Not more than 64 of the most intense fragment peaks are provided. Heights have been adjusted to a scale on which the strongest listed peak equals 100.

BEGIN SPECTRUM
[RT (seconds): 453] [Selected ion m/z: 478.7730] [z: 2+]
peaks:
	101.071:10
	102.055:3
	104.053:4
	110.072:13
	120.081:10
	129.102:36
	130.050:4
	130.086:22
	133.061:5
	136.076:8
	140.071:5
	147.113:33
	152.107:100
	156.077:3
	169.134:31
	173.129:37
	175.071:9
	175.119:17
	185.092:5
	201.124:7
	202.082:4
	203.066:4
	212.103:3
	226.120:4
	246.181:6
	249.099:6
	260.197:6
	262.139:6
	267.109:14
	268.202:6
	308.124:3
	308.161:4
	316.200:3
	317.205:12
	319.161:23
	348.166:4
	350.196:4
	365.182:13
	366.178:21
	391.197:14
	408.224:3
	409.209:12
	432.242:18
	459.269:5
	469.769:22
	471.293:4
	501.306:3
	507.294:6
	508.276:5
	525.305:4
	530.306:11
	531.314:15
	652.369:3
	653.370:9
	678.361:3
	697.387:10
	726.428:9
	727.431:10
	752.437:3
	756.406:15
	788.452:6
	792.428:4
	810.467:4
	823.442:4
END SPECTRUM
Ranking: {"QTK(cr)VLGDK": 0.90}
Modified residues: crotonylation on K3 | Chemical formula: C42H73N11O14 | Theoretical neutral mass: 955.5338 Da | Intensity explained: 33% | Source protein: Enolase (eno, P0A6Q1) | Residues: 304-311 | Species: Escherichia coli | Observed mass: 955.531 Da
Peak labels: y1+ at 147.113 | y2+ at 262.139 | y3+ at 319.161 | y4+ at 432.242 | y5+ at 531.314 | y6+ at 727.431 | b4+ at 525.305 | y1-H2O+ at 129.102 | y1-NH3+ at 130.086 | y7-H2O+ at 810.467 | b2-H2O+ at 212.103 | b3-H2O+ at 408.224 | b3-NH3+ at 409.209 | b4-H2O+ at 507.294 | b4-NH3+ at 508.276 | b7-H2O+ at 792.428 | a1+ at 101.071 | precursor-H2O++ at 469.769

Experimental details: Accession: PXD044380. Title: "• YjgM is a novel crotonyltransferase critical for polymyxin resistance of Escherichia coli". Species: Escherichia coli. Sample conditions: material: whole-cell protein; genotype: wild type; extract: crotonyl-lysine peptide enrichment. Proteolysis: trypsin. Data were collected with HCD fragmentation on Q Exactive.